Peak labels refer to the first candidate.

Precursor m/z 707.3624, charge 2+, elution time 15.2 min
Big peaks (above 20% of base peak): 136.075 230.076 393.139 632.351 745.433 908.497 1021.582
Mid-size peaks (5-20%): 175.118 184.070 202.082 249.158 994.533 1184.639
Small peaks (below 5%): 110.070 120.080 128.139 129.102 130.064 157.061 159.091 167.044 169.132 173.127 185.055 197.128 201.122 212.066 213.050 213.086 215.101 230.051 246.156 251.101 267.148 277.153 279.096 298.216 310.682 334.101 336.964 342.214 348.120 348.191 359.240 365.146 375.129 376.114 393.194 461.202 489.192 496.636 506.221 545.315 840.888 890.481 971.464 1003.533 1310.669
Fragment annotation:
* 175.118 = y1 +R
* 246.156 = y2 +A
* 359.240 = y3 +L
* 545.315 = y4 +W
* 632.351 = y5 +S
* 745.433 = y6 +L
* 908.497 = y7 +Y
* 1021.582 = y8 +I
* 1184.639 = y9 +Y
* 230.076 = b2 +ND
* 393.139 = b3 +Y
* 506.221 = b4 +I
* 342.214 = y3-NH3
* 890.481 = y7-H2O
* 212.066 = b2-H2O
* 213.050 = b2-NH3
* 375.129 = b3-H2O
* 376.114 = b3-NH3
* 489.192 = b4-NH3
* 202.082 = a2
* 365.146 = a3
* 173.127 = int. LS-CO
* 201.122 = int. LS
* 249.158 = int. YI-CO
* 251.101 = int. DY-CO
* 277.153 = int. YI
* 279.096 = int. DY
* 136.075 = imm(Y)
* 159.091 = imm(W)
Call: NDYIYLSWLAR (99%)
PTMs: none
Calculated monoisotopic mass: 1412.7089 Da
Precursor error: +1.0 ppm
Share of listed intensity explained: 86%
Bond coverage: 9 of 10

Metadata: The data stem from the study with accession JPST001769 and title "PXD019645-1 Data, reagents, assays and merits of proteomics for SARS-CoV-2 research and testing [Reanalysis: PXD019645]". Digestion enzyme: trypsin. Instrument | Orbitrap Fusion Lumos.